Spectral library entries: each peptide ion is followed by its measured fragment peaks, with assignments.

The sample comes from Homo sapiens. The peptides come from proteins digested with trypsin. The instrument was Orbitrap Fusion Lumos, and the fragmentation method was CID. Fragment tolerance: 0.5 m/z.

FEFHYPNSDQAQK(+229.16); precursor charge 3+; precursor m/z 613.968
581.95 1.00
504.33 0.67 y2
376.33 0.52 y1
592.72 0.50
668.80 0.48 b11++
575.33 0.42 y3
602.38 0.32
732.99 0.31 b12++
660.08 0.31
724.14 0.30
596.14 0.26
633.32 0.25 b10++
569.34 0.24 b9++
604.98 0.23
577.73 0.15
669.42 0.15
558.77 0.14 y8++
591.94 0.14
624.46 0.13 b10-H2O++
597.10 0.11
487.29 0.10 y2-NH3
603.08 0.09
561.17 0.09 b4
433.23 0.09
608.00 0.09 p-H2O+++
654.93 0.09
589.43 0.08
550.13 0.08
588.28 0.08
1137.54 0.07 b9
647.33 0.07
1265.48 0.07 b10
590.60 0.06
459.24 0.06 b7-H2O++
677.31 0.06
782.45 0.06 y11++
768.35 0.06
288.24 0.06 y3++
841.84 0.06
505.36 0.05 y2 isotope
597.89 0.05
581.22 0.05
843.14 0.05
599.07 0.04
449.25 0.04
542.53 0.04
352.11 0.04
582.75 0.04
486.39 0.04 y2-H2O
703.35 0.04 y4
775.93 0.04
935.31 0.04 b7
586.60 0.04
801.44 0.04 y5-NH3
631.76 0.04
503.19 0.04
622.47 0.04
773.80 0.04
778.30 0.04
576.23 0.04 y3 isotope
556.17 0.04
1069.42 0.04
591.34 0.04
279.06 0.04
Certainty: very strong, 99%

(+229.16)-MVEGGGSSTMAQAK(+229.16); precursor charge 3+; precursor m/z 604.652
719.34 1.00 b13++
575.35 0.49 y3
376.30 0.47 y1
593.18 0.31
447.37 0.30 y2
509.54 0.24 b9-H2O++
619.87 0.24
574.67 0.15 b10-H2O++ or y10-H2O++
646.43 0.13 y4
587.33 0.13
377.32 0.12 y1 isotope
500.67 0.11
448.34 0.11 y2 isotope
584.39 0.11
576.38 0.11 y3 isotope
683.93 0.09
647.45 0.08
619.25 0.08 b11++
518.52 0.06
570.10 0.06
583.64 0.04
288.40 0.04 y3++
710.55 0.04
1036.53 0.04
610.72 0.04
674.87 0.03
683.26 0.03 b12++
589.41 0.03 b3
778.43 0.03
279.35 0.03
595.84 0.03
389.49 0.03
323.89 0.03
1238.55 0.03
599.16 0.03
1035.54 0.03 b9
566.37 0.03
590.41 0.03
1167.58 0.03
1018.49 0.03
777.50 0.03 y5
629.45 0.03
460.37 0.03 b2
848.52 0.03
594.39 0.02
581.34 0.02
565.58 0.02
596.61 0.02
585.35 0.02
558.43 0.02 y3-NH3
1017.51 0.02 b9-H2O
573.04 0.02
424.23 0.02
440.09 0.02
569.15 0.02
934.50 0.02 b8
665.68 0.02
1237.56 0.02 b11
483.46 0.02
649.21 0.02
510.44 0.02
530.24 0.02
935.53 0.02
1166.66 0.01
Certainty: very strong, 99%

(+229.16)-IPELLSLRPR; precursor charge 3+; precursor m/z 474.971
427.92 1.00 y7++
540.99 0.70 y9++
569.40 0.63 b3
682.49 0.39 b4
611.40 0.32 y5-NH3
634.14 0.28
633.20 0.25
343.32 0.23 b1
576.52 0.19 b8++
469.01 0.18 p-H2O+++
628.45 0.15 y5
315.08 0.14 y5++
411.27 0.12 y3-NH3
635.02 0.12
230.25 0.10
272.21 0.09 y2
524.40 0.09 y4-NH3
625.00 0.08 b9++
724.49 0.08 y6-NH3
568.57 0.07
371.34 0.06 y6++
466.14 0.06
795.59 0.05 b5
597.46 0.05
376.30 0.04
501.95 0.04
532.19 0.04
465.12 0.04
418.97 0.04
435.18 0.04
586.40 0.03
175.13 0.03 y1
741.50 0.03 y6
570.44 0.03 b3 isotope
464.27 0.03
271.32 0.03
441.55 0.03
459.07 0.03
362.54 0.03
463.35 0.03
461.08 0.03
460.32 0.03
882.56 0.02 b6
683.45 0.02 b4 isotope
373.45 0.02
612.40 0.02 y5-NH3 isotope
432.80 0.02
681.65 0.02
585.49 0.02
227.15 0.02
457.20 0.02
624.32 0.02
625.77 0.02
610.54 0.02
306.30 0.02
864.64 0.02 b6-H2O
360.65 0.02
199.23 0.02
507.99 0.02
173.17 0.02
254.16 0.02
341.69 0.02
340.21 0.02
703.57 0.02
Certainty: very strong, 99%

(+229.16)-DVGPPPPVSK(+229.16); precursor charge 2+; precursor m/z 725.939
950.64 1.00 y7
1007.72 0.90 y8
501.35 0.86 b3
853.61 0.69 y6
345.23 0.67 b1
444.29 0.50 b2
756.53 0.49 y5
598.41 0.39 b4
1106.73 0.31 y9
717.00 0.27 p-H2O++
416.35 0.27 a2
463.37 0.23 y2
1292.79 0.21
659.49 0.20 y4
475.89 0.19 y7++
1293.79 0.19
695.50 0.17 b5
376.34 0.16 y1
624.84 0.15
1295.75 0.15
1296.78 0.15
988.62 0.14 b8
1075.68 0.12 b9
1221.77 0.11
704.85 0.11
378.76 0.10 y5++
273.27 0.09
693.84 0.09
1294.75 0.09
230.18 0.08
427.35 0.08
708.10 0.06
951.72 0.05 y7 isotope
1008.72 0.05 y8 isotope
950.04 0.05
1093.74 0.05
960.60 0.05 a8
704.05 0.05
648.24 0.04
792.49 0.04 b6
703.02 0.04
667.47 0.04 a5
689.94 0.04
647.17 0.04
965.56 0.04
562.38 0.03 y3
633.26 0.03
989.69 0.03
473.36 0.03 a3
1057.71 0.03 b9-H2O
483.33 0.03 b3-H2O
344.49 0.03
1047.68 0.03 a9
692.54 0.03
746.53 0.03
757.46 0.03 y5 isotope
615.78 0.03
747.47 0.03
500.48 0.03
457.35 0.03
617.46 0.03
817.60 0.03
709.34 0.03
618.54 0.03
Certainty: very strong, 99%

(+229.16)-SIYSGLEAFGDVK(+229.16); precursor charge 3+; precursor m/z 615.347
735.00 1.00 b12++
376.29 0.76 y1
599.40 0.67 b9++
525.85 0.61 b8++
647.42 0.43 y4
442.31 0.28
685.38 0.24 b11++
590.32 0.22 y3
475.34 0.18 y2
606.44 0.16
1050.64 0.15 b8
627.93 0.13 b10++
490.30 0.13 b7++
604.97 0.12
794.45 0.11 y5
433.33 0.11 y6++
597.34 0.10
697.50 0.10
603.46 0.08
377.19 0.07 y1 isotope
397.81 0.07
505.45 0.06
850.51 0.06 b6
557.76 0.06
629.39 0.06 y4-H2O
979.54 0.06 b7
607.44 0.06
593.24 0.05
570.86 0.05
661.26 0.05
883.51 0.05
670.28 0.05
604.20 0.05
588.95 0.05
720.91 0.04
391.17 0.04
648.41 0.04 y4 isotope
598.64 0.04
640.95 0.04
320.20 0.04
497.86 0.04 y7++
523.34 0.04
1051.64 0.04 b8 isotope
737.29 0.04
566.89 0.04
591.20 0.04 y3 isotope
425.68 0.04
725.83 0.04
609.36 0.03
734.32 0.03
541.19 0.03
524.48 0.03
491.74 0.03
602.60 0.03
594.70 0.03
829.04 0.03
572.37 0.03 y3-H2O
430.41 0.03 b2
520.25 0.03
546.32 0.03
585.48 0.03
712.13 0.03
777.37 0.03
652.92 0.03
Certainty: very strong, 99%